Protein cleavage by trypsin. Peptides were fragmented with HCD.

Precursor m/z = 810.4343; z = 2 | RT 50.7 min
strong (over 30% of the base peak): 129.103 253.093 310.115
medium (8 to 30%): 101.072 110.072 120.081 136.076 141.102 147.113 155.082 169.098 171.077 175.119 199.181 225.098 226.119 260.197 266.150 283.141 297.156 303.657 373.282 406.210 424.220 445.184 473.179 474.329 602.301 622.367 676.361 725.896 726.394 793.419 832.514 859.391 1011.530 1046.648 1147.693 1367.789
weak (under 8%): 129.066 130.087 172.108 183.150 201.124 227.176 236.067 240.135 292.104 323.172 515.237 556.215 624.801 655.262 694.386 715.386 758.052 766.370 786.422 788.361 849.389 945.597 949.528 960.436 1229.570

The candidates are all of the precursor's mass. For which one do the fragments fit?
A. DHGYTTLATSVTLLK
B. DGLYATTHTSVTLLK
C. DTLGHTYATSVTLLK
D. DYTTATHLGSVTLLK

The answer is A. In terms of matched b and y ions, the counts are 15 for A, 6 for B, 8 for C and 5 for D.

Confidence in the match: high, 99%
Ion assignments: y1 at 147.113, y2 at 260.197, y3 at 373.282, y4 at 474.329, y8 at 832.514, y9 at 945.597, y10 at 1046.648, y11 at 1147.693, y13 at 1367.789, b2 at 253.093, b3 at 310.115, b4 at 473.179, b7 at 788.361, b8 at 859.391, b9 at 960.436, y1-H2O at 129.103, y1-NH3 at 130.087, b3-H2O at 292.104, b5-H2O at 556.215, b10-H2O(2+) at 515.237, b12-H2O at 1229.570, a2 at 225.098, a4 at 445.184, LL-CO internal at 199.181, VT internal at 201.124, LL internal at 227.176, immonium H at 110.072, immonium Y at 136.076